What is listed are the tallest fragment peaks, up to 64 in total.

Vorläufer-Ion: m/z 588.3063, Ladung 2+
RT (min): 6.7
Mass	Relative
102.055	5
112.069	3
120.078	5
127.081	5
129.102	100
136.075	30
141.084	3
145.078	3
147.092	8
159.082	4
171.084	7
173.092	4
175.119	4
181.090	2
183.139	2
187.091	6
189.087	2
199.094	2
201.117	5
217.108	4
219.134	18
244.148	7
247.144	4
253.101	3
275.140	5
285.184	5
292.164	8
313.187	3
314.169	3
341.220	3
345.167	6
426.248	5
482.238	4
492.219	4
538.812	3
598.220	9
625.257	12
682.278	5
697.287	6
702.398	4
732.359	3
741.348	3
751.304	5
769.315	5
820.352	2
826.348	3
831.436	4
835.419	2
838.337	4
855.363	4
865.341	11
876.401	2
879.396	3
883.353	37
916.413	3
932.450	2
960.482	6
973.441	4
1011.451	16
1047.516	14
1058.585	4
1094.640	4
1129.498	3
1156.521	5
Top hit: KSEELYPGRP
Est. probability: 90%
Theoretical neutral mass: 1174.5982 Da | Precursor error: -0.2 ppm | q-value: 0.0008 | Measured neutral mass: 1174.598 Da | Order taken from the database: L5-Y6, P7-P10
Fragment annotation:
102.06	imm E
136.08	imm Y
426.25	y4
702.40	y6
732.36	b6-H2O
831.44	y7
960.48	y8
1047.52	y9

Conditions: The digestion used trypsin.